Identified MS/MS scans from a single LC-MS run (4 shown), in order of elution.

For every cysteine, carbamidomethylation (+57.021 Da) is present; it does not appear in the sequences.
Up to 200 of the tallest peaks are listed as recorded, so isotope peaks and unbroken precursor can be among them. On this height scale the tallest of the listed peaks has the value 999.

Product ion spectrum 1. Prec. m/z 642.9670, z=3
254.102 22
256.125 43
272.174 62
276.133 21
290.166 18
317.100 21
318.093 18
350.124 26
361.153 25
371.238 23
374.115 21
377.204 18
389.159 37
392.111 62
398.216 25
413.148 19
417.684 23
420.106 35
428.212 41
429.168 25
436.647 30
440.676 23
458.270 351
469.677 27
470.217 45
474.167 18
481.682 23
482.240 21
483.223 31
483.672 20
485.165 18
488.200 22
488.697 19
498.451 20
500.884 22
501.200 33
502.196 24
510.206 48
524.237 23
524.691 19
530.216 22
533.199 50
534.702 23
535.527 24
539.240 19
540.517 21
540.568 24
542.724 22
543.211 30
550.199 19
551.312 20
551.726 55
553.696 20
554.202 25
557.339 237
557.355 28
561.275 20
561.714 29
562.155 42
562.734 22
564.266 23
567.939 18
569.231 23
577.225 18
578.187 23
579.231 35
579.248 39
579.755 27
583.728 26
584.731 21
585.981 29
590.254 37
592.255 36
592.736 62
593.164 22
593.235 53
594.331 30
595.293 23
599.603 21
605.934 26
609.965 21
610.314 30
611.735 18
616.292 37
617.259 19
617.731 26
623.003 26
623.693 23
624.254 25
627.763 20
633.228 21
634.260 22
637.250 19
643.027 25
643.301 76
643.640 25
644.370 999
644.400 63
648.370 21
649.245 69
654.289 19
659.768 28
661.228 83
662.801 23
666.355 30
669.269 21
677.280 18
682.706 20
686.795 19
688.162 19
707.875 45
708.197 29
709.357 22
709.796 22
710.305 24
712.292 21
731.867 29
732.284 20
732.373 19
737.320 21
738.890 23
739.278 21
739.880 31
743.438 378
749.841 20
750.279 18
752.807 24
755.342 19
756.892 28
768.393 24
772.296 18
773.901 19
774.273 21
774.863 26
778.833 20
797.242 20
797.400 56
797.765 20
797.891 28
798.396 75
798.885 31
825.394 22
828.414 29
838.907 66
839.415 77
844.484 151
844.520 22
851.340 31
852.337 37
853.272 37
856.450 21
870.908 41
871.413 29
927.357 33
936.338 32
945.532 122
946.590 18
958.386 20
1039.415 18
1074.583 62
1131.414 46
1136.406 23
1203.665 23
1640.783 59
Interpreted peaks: y2 +PR = 272.174, y3 +V = 371.238, y4 +S = 458.270, y5 +V = 557.339, y7 +VS = 743.438, y8 +T = 844.484, y9 +T = 945.532, y10 +E = 1074.583, y13^2+ +EM(ox)K = 739.880, y14^2+ +D = 797.400, y15^2+ +M(ox) = 870.908, b4 = 578.187, b9^2+ = 592.736, b13^2+ = 778.833, y12-18^2+ = 666.355, y13-64^2+ = 707.875, y15-64^2+ = 838.907, b5-64 = 661.228, b8-18^2+ = 533.199, b9-18^2+ = 583.728, a4 = 550.199, int. M(ox)DE = 392.111, b9^2+ M+1 = 593.235, y15-64^2+ M+1 = 839.415, y15^2+ M+1 = 871.413
Sequences that fit:
- WM(ox)DEM(ox)KETTVSVSVPR [99%]
Monoisotopic mass: 1925.8863 Da
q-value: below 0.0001
Precursor neutral mass: 1925.879 Da

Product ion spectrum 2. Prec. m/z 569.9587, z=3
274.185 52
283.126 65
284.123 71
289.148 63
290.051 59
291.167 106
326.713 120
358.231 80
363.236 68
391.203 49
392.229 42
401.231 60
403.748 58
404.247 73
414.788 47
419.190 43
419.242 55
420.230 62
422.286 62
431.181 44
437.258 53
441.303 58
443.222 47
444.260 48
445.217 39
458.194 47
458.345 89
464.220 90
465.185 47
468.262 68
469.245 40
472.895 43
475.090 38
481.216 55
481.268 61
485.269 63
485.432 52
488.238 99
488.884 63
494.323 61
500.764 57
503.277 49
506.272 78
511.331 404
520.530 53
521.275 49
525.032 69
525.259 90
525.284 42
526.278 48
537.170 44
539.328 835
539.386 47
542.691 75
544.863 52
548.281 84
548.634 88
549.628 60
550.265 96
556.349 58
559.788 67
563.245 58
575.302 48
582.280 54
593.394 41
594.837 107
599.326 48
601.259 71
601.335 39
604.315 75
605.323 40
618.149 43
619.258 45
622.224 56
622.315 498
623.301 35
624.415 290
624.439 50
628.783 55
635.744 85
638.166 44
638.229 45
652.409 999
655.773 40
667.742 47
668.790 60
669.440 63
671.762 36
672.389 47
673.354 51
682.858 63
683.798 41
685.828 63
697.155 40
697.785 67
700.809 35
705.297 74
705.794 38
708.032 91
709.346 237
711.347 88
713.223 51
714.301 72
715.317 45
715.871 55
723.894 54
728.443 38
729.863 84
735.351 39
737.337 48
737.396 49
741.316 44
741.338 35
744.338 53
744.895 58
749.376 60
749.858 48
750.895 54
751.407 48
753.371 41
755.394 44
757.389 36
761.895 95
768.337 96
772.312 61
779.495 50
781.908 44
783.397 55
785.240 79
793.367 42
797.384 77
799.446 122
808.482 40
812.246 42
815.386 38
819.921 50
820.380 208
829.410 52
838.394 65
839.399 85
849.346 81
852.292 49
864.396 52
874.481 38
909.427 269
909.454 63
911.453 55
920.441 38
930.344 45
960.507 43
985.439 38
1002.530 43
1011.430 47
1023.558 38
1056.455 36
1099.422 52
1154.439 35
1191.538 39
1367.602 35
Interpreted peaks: y3 +SGK = 291.167, y5 +SF = 525.259, y6 +P = 622.315, y7 +S = 709.346, y8 +E = 838.394, y9 +A = 909.427, y10 +M(ox) = 1056.455, b5 = 539.328, b6 +L = 652.409, b6^2+ = 326.713, b7 +M(ox) = 799.446, y4-18 = 420.230, y6-18 = 604.315, y8-18 = 820.380, a5 = 511.331, a6 = 624.415, int. SPSF = 419.190, y6-18 M+1 = 605.323
Sequences that fit:
- RPTLALM(ox)AESPSFSGK [99%]
Monoisotopic mass: 1706.8662 Da
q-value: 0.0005
Precursor neutral mass: 1706.854 Da

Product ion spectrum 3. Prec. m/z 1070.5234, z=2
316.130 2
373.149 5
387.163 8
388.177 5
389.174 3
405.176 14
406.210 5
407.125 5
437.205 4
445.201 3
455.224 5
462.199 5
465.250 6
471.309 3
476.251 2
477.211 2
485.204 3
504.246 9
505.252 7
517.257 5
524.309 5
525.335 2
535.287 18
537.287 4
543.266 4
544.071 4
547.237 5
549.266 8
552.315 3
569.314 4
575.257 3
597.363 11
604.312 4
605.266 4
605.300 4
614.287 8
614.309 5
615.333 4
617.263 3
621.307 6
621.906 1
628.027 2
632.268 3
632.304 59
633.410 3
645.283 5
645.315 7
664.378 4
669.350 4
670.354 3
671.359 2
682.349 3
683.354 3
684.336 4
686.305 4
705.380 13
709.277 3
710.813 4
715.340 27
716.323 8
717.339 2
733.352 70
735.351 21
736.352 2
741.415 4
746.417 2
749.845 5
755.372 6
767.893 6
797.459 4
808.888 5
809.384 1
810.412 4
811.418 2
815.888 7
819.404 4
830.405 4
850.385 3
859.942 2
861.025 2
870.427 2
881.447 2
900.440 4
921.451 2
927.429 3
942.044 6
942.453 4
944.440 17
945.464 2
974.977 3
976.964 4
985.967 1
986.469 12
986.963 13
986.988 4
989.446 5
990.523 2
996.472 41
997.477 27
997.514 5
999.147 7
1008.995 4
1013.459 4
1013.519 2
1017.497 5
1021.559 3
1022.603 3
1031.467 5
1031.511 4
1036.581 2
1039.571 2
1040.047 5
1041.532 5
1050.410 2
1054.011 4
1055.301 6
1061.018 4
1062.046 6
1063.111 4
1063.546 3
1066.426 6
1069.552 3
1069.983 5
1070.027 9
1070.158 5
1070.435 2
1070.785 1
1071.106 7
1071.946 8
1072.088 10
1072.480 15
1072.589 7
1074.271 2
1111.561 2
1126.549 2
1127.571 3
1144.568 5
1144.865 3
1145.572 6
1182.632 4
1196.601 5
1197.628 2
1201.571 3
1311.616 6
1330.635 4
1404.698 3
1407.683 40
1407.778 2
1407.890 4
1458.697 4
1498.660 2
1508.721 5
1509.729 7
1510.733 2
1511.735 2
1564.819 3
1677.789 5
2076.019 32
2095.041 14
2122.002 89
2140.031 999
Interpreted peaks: y5 = 535.287, y6 +F = 682.349, y7 +Q = 810.412, y9 +GE = 996.472, y11 +SL = 1196.601, y13 +PN = 1407.683, y14 +T = 1508.721, b4 = 405.176, b5 +V = 504.246, b6 +Q = 632.304, b7 +T = 733.352, b8 +P = 830.405, b9 +N = 944.440, b10 +S = 1031.467, b11 +L = 1144.568, b12 +G = 1201.571, b13 +E = 1330.635, b14 +Q = 1458.697, y7-64 = 746.417, y8-18 = 921.451, y18-17^2+ = 976.964, b4-18 = 387.163, b6-18 = 614.287, b7-64 = 669.350, b7-18 = 715.340, b7-17 = 716.323, b9-17 = 927.429, b10-18 = 1013.459, b11-18 = 1126.549, a5 = 476.251, a6 = 604.312, prec = 2140.031, b7-64 M+1 = 670.354, b7-64 M+2 = 671.359, y6 M+1 = 683.354, y7 M+1 = 811.418, y9 M+1 = 997.477, b11 M+1 = 1145.572, y14 M+1 = 1509.729, y14 M+2 = 1510.733, y14 M+3 = 1511.735
Sequences that fit:
- GISM(ox)VQTPNSLGEQFAGM(ox)IK [90%]
Monoisotopic mass: 2139.0340 Da
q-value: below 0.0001
Precursor neutral mass: 2139.032 Da

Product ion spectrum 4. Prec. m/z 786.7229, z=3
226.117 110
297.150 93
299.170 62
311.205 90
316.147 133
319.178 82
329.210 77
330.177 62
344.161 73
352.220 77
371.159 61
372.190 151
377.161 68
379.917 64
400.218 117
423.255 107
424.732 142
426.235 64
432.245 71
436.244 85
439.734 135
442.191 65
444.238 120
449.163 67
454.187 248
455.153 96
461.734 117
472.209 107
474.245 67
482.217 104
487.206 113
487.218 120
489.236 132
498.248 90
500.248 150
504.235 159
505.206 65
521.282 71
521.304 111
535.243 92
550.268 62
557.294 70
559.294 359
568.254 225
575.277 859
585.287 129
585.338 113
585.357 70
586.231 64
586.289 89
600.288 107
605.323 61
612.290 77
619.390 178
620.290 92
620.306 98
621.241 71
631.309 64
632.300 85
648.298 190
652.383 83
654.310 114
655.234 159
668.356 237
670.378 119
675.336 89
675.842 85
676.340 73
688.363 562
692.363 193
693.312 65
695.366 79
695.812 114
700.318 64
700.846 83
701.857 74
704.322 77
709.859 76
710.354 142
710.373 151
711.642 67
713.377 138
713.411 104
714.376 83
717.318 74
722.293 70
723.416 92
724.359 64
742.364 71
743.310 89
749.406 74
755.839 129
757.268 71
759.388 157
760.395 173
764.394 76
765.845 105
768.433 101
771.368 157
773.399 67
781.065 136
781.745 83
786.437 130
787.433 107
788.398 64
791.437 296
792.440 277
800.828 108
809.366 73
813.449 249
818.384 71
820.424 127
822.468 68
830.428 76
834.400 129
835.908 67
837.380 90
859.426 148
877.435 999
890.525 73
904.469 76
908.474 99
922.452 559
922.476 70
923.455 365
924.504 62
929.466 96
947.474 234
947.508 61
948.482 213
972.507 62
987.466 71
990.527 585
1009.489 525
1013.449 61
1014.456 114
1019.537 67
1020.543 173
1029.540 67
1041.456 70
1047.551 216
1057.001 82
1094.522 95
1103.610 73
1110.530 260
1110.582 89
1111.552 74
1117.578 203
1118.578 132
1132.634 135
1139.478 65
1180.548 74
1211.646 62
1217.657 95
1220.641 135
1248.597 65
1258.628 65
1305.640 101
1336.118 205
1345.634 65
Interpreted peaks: y4 = 504.235, y5 +A = 575.277, y6 +L = 688.363, y7 +A = 759.388, y8 +Y = 922.452, y8^2+ = 461.734, y9 +S = 1009.489, y10 +T = 1110.530, b7 = 713.377, b9 +YA = 947.474, b11 +VA = 1117.578, y3-18 = 372.190, y4-17 = 487.218, y7-17 = 742.364, y11-18^2+ = 612.290, y12-17^2+ = 648.298, b7-18 = 695.366, b9-18 = 929.466, int. LAN = 299.170, b7 M+1 = 714.376, y8 M+1 = 923.455, b9 M+1 = 948.482, b11 M+1 = 1118.578
Sequences that fit:
- LPSLTNSYAVAMTSYALANENK [90%]
Monoisotopic mass: 2357.1573 Da
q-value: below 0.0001
Precursor neutral mass: 2357.147 Da

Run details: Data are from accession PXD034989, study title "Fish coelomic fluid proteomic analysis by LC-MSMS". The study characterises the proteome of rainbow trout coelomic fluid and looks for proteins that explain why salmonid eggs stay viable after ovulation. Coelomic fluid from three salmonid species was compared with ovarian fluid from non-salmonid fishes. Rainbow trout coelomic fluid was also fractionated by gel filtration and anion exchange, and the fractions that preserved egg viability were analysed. Peptides were produced with trypsin as the protease. Instrument | timsTOF Pro.